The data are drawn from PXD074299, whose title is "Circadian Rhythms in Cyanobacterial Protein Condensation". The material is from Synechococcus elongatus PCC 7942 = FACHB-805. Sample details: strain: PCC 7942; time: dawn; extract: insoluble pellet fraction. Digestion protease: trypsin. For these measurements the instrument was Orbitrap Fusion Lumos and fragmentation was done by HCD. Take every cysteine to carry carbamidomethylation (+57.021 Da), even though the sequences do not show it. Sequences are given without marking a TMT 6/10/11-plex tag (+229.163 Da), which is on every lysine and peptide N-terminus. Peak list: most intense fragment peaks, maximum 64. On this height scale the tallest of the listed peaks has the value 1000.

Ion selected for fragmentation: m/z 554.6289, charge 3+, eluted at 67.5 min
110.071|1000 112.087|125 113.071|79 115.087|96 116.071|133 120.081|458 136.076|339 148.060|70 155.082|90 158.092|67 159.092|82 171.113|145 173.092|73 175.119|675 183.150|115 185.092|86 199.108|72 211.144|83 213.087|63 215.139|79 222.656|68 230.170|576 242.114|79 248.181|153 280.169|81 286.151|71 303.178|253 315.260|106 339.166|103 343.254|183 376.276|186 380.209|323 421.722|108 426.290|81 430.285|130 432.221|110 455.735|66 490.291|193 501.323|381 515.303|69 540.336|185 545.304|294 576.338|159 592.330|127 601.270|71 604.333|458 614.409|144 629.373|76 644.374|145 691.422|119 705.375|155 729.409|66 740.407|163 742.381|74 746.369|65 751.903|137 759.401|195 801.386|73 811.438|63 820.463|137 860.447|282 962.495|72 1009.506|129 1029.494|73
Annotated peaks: 112.087 is immonium R-NH3, 158.092 is y1-NH3, 175.119 is y1, 230.170 is tag ion, 286.151 is y2-NH3, 303.178 is y2, 315.260 is a1, 343.254 is b1, 421.722 is y7-H2O++, 426.290 is b2-CH4SO, 432.221 is y3, 490.291 is b2, 540.336 is b3-CH4SO, 545.304 is y4, 576.338 is a3, 604.333 is b3, 644.374 is y5, 759.401 is y6, 860.447 is y7
Assignment: LM(ox)NPTTDVLEQR, confident, 99%
Modified residues: oxidation on M2; Elemental formula: C67[13C]4H121N18[15N]O24S; Theoretical neutral mass: 1660.8657 Da; Precursor mass error: -0.5 ppm; Bonds covered: 10 of 11; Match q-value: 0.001; Organism: Synechococcus elongatus; Precursor neutral mass: 1660.865 Da